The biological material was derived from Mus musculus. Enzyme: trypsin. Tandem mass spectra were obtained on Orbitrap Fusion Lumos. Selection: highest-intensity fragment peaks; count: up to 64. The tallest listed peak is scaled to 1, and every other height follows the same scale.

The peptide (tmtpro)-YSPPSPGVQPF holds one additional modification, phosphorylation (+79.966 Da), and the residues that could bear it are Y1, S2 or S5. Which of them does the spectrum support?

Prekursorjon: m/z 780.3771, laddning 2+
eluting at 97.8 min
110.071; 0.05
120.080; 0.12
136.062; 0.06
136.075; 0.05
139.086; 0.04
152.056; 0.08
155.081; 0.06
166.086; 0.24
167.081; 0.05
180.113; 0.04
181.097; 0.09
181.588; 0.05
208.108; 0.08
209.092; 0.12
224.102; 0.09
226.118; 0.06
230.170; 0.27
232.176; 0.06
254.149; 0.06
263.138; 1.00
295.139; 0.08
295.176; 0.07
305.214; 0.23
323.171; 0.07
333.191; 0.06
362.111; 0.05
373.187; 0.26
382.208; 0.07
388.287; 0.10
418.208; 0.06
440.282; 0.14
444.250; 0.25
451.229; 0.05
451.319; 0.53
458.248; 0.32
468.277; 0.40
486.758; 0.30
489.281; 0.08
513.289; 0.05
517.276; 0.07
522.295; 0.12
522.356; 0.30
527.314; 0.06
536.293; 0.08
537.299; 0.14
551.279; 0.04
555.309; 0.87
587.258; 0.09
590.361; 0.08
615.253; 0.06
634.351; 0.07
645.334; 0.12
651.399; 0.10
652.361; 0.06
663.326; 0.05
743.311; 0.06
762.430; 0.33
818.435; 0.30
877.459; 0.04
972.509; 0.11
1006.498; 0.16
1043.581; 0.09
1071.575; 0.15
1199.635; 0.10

With the modification at S5, the peptide reads (tmtpro)-YSPPS(ph)PGVQPF. With the modification on S5 there is a fit to b2+ at 555.309 and b3+ at 652.361; with it on S2 there is not. A modification at S5 accounts for b1+ at 468.277, b2+ at 555.309 and b3+ at 652.361, whereas one at Y1 does not.

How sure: 0.99
Explained peaks: immonium F at 120.080; immonium Y at 136.075; internal PG at 155.081; y1+ at 166.086; internal QP at 226.118; internal PGV at 254.149; y2+ at 263.138; whole tag at 305.214; internal PPS(ph) at 362.111; y3-H2O+ at 373.187; internal PGVQ at 382.208; a1+ at 440.282; b1+ at 468.277; a2+ at 527.314; b2-H2O+ at 537.299; b2+ at 555.309; internal PPS(ph)PGV at 615.253; b3-H2O+ at 634.351; b3+ at 652.361; b5-H3PO4+ at 818.435; b7-H3PO4+ at 972.509; b8-H3PO4+ at 1071.575; b9-H3PO4+ at 1199.635